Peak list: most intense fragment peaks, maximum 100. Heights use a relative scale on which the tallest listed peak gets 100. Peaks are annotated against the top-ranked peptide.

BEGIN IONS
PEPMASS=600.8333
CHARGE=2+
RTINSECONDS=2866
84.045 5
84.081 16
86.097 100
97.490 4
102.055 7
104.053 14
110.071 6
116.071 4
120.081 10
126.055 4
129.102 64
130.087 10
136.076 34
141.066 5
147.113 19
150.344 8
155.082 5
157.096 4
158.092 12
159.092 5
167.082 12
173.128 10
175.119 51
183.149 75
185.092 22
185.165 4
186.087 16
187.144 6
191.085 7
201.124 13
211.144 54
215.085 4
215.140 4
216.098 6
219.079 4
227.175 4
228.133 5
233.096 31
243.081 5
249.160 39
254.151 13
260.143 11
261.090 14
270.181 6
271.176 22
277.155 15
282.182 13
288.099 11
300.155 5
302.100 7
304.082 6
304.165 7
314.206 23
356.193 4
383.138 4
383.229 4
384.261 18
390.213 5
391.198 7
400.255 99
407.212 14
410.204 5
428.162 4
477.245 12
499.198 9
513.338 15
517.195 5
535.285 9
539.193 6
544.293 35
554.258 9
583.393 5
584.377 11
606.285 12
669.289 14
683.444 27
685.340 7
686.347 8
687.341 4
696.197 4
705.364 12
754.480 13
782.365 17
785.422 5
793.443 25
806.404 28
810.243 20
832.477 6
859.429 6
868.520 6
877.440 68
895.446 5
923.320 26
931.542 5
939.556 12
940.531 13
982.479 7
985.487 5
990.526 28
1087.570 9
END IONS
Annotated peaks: immonium E-H2O at 84.05, immonium K-NH3 at 84.08, immonium L/I at 86.10, immonium E at 102.06, y(1)-H2O at 129.10, y(1)-NH3 at 130.09, y(1) at 147.11, immonium W at 159.09, a(2) at 183.15, b(2) at 211.14, PIA internal at 282.18, PIAT internal at 383.23, y(3) at 390.21, y(4) at 477.25, y(10)-H2O(2+) at 535.29, y(10)(2+) at 544.29, y(5) at 606.29, y(6)-H2O at 687.34, y(6) at 705.36, b(8)-H2O at 793.44, y(7) at 806.40, y(8)-H2O at 859.43, y(8) at 877.44, y(9) at 990.53, y(10) at 1087.57
Peptide matches: {"IPIATVESGWK": 0.99}
PTMs: none
Theoretical neutral mass: 1199.6550 Da
Mass error: -2.5 ppm
Share of listed intensity explained: 41%
Backbone bonds with an ion: 9 of 10
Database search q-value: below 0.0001
Observed mass: 1199.652 Da
Likely co-fragmented peptide: MSSIIDYTDR/2 at m/z 600.78, with y(1) at 175.12, b(2) at 219.08, y(4) at 554.26, y(6) at 782.37, y(7) at 895.45, y(8) at 982.48

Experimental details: Taxon: Maribacter sp. MAR_2009_72. Sample conditions: strain: MAR_2009_72 (DSM 29384); material: cells; medium: HaHa_100V with 0.3 g/L casamino acids; treatment: galactose; dose: 2 g/L; time: harvest at OD600 0.25. Protease: trypsin. The instrument was Q Exactive HF, and the fragmentation method was HCD.